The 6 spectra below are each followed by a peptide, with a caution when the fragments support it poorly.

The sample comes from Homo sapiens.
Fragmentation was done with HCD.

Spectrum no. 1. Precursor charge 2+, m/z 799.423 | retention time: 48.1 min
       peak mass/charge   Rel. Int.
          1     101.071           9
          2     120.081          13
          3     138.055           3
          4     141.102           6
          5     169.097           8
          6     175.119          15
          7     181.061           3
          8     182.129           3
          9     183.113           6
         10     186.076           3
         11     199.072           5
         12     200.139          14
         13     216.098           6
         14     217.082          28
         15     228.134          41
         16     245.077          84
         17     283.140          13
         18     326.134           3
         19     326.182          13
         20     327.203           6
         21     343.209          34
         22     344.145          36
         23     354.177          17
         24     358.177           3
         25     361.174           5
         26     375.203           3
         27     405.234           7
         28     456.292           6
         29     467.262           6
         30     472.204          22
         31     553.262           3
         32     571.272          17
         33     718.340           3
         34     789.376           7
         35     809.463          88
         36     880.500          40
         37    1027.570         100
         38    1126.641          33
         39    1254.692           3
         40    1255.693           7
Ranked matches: {"DEVQVFAPANALPAR": "99%"}
Share of listed intensity explained: 94%; Bonds covered: 9 of 14
Peak identities: immonium Q at 101.071, immonium F at 120.081, int. AP-CO at 141.102, int. AP at 169.097, y1 at 175.119, int. VQ-CO at 200.139, a2 at 217.082, int. VQ at 228.134, b2 at 245.077, int. PAN at 283.140, b3-H2O at 326.134, y3-NH3 at 326.182, int. VQV at 327.203, y3 at 343.209, b3 at 344.145, int. APAN at 354.177, int. QVF at 375.203, y8^2+ at 405.234, y4 at 456.292, int. PANAL at 467.262, b4 at 472.204, b5-H2O at 553.262, b5 at 571.272, b6 at 718.340, b7 at 789.376, y8 at 809.463, y9 at 880.500, y10 at 1027.570, y11 at 1126.641, y12 at 1254.692

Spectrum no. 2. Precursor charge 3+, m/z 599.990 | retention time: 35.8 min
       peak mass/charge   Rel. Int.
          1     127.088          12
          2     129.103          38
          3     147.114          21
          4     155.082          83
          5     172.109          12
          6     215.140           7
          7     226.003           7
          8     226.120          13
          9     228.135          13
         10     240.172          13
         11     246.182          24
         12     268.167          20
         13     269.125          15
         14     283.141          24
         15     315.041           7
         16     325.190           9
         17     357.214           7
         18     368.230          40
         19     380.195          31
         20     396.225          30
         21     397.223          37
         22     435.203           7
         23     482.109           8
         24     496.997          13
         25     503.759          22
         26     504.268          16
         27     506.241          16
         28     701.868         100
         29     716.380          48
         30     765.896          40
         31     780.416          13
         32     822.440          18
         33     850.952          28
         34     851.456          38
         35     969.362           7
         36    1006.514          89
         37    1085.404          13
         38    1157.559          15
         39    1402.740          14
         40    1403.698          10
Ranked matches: {"PGIGAPGNKPELYEEVK": "99%"}
Share of listed intensity explained: 79%; Bonds covered: 10 of 16
Peak identities: a2 at 127.088, y1-H2O at 129.103, y1 at 147.114, b2 at 155.082, int. GAP at 226.120, int. GIG at 228.135, a3 at 240.172, y2 at 246.182, b3 at 268.167, int. PGN at 269.125, int. GAPG at 283.141, b4 at 325.190, y3-H2O at 357.214, a5 at 368.230, b5 at 396.225, int. PGNK at 397.223, y8^2+ at 503.759, y4 at 504.268, y12^2+ at 701.868, y14^2+ at 765.896, y6 at 780.416, y15^2+ at 822.440, y16^2+ at 850.952, y16^2+ 13C at 851.456, y8 at 1006.514, y12 at 1402.740

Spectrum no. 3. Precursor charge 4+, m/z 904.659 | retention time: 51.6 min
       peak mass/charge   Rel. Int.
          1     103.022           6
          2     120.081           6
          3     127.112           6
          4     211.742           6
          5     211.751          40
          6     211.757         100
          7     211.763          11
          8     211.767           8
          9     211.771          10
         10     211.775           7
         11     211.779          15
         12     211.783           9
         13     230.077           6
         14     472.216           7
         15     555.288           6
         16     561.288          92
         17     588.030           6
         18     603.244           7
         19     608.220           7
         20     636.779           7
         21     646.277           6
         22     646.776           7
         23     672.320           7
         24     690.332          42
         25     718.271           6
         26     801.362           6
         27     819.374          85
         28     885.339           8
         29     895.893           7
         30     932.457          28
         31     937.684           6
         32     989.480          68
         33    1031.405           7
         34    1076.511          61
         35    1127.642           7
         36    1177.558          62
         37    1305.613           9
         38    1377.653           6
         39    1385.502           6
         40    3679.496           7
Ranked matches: {"ETLKEDSEFTKVEMDN(deam)LDNAQTSGIEEPSETK": "30%", "ETLKEDSEFTKVEMDNLDNAQTSGIEEPSETK with an M+1 precursor": "30%", "ETLKEDSEFTKVEMDNLDN(deam)AQTSGIEEPSETK": "25%"}
Peak identities for the leading candidate: immonium F at 120.081, int. DN at 230.077, y5 at 561.288, y6-H2O at 672.320, y6 at 690.332, y7-H2O at 801.362, y7 at 819.374, y8 at 932.457, y9 at 989.480, y10 at 1076.511, y11 at 1177.558, y12 at 1305.613

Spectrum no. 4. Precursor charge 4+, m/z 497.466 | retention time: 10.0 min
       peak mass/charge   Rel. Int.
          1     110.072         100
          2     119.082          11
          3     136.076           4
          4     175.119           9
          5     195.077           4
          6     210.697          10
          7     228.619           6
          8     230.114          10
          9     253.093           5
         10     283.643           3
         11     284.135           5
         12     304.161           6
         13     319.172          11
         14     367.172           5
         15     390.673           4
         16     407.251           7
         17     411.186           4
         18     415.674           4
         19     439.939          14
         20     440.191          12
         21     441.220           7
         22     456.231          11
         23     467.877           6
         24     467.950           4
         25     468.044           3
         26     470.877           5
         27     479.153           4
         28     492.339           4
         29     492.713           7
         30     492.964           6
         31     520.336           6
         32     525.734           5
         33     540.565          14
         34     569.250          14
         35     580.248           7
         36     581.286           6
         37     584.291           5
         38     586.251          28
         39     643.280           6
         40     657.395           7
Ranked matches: {"TQHGSGSGHSSSYEQHGSR with an M+1 precursor": "90%"}
Share of listed intensity explained: 69%; Bonds covered: 8 of 18
Peak identities: immonium H at 110.072, immonium Y at 136.076, y1 at 175.119, y4^2+ at 228.619, b2 at 230.114, y5-H2O^2+ at 283.643, y5-NH3^2+ at 284.135, y3 at 319.172, b3 at 367.172, y17^4+ at 439.939, y17^4+ 13C at 440.191, y4 at 456.231, prec-H2O^4+ at 492.713, prec-NH3^4+ at 492.964, y9^2+ at 525.734, y16^3+ at 540.565, y10^2+ at 569.250, y5 at 584.291, y17^3+ at 586.251

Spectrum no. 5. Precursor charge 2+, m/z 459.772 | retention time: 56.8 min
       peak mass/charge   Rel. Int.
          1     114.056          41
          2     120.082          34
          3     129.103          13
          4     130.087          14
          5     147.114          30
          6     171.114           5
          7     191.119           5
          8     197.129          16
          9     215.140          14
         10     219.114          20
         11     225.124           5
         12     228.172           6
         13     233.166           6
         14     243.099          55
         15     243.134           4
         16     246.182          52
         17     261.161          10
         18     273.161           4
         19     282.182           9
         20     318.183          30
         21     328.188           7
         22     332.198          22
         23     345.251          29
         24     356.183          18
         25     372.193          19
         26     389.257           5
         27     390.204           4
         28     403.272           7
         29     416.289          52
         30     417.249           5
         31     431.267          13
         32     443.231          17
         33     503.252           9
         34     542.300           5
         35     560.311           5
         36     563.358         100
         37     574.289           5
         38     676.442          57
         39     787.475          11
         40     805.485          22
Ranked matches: {"(ac)-AELFAVVK": "99%"}
Share of listed intensity explained: 92%; Bonds covered: 7 of 7
Peak identities: b1 at 114.056, immonium F at 120.082, y1-H2O at 129.103, y1-NH3 at 130.087, y1 at 147.114, int. AV at 171.114, int. FA-CO at 191.119, int. EL-CO at 215.140, int. FA at 219.114, int. EL-H2O at 225.124, y2-H2O at 228.172, int. LF-CO at 233.166, b2 at 243.099, int. EL at 243.134, y2 at 246.182, int. LF at 261.161, y5^2+ at 282.182, int. FAV at 318.183, a3 at 328.188, int. LFA at 332.198, y3 at 345.251, b3 at 356.183, int. ELF-H2O at 372.193, int. ELF at 390.204, y4 at 416.289, int. FAVV at 417.249, int. LFAV at 431.267, b4 at 503.252, y5 at 563.358, b5 at 574.289, y6 at 676.442, y7-H2O at 787.475, y7 at 805.485

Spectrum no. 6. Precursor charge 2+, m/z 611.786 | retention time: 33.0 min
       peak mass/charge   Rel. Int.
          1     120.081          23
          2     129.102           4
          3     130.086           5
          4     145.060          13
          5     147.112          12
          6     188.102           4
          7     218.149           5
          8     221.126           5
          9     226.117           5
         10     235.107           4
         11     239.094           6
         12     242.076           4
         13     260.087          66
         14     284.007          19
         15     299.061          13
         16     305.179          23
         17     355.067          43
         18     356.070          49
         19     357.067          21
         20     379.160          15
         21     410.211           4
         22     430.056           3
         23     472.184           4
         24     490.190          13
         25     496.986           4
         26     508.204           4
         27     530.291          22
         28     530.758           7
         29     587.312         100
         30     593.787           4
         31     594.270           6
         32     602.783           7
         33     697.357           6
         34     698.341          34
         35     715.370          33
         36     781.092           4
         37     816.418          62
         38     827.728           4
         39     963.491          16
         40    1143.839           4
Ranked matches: {"SGDFTQGPQSAK": "99%"}
Share of listed intensity explained: 68%; Bonds covered: 9 of 11
Peak identities: immonium F at 120.081, y1-H2O at 129.102, y1-NH3 at 130.086, b2 at 145.060, y1 at 147.112, y2 at 218.149, int. PQ at 226.117, b3-H2O at 242.076, b3 at 260.087, y3 at 305.179, b5-H2O at 490.190, b5 at 508.204, y5 at 530.291, y10-H2O^2+ at 530.758, y6 at 587.312, prec-H2O^2+ at 602.783, y7-H2O at 697.357, y7-NH3 at 698.341, y7 at 715.370, y8 at 816.418, y9 at 963.491